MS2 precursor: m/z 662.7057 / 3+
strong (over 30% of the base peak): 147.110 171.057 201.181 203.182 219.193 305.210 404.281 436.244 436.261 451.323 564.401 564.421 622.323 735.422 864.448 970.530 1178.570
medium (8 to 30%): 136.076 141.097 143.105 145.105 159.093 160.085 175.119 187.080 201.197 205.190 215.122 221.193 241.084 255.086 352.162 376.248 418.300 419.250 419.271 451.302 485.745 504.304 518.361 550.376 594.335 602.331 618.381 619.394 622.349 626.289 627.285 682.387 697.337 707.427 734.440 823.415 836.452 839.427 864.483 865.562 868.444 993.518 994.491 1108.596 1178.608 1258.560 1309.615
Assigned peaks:
y1 +K[iTRAQ8plex]: 451.32
y2 +L: 564.40
y5 +GMI: 865.56
b1 +[iTRAQ8plex]-M: 436.26
b2 +W: 622.32
b3 +L: 735.42
b4 +E: 864.45
b5 +E: 993.52
b7 +QG: 1178.57
b8 +M: 1309.62
a2: 594.34
a3: 707.43
immonium W: 159.09
First choice: [iTRAQ8plex]-MWLEEQGMILK[iTRAQ8plex]
Reliability: confident, 99%
PTMs: an iTRAQ 8-plex tag on the N-terminus and an iTRAQ 8-plex tag on K11 | Chemical formula: C76[13C]14H148N20[15N]2O23S2 | Monoisotopic mass: 1985.0939 Da | Share of listed intensity explained: 29% | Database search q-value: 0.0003 | Protein's organism: Mus musculus | Neutral mass: 1985.095 Da | Order not shown by the fragments: none

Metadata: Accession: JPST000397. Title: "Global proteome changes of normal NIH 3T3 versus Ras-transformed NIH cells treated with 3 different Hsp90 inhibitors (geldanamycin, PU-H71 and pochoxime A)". The specimen is from Mus musculus. Sample conditions: material: cultured fibroblast cells; time: 24 h treatment; medium: DMEM with 10% fetal bovine serum; mixed in run: normal NIH-3T3 and Ras-transformed NIH-3T3 cells treated with vehicle (DMSO), geldanamycin, PU-H71 or pochoxime A. The sample was digested using trypsin. The instrument used was TripleTOF 5600.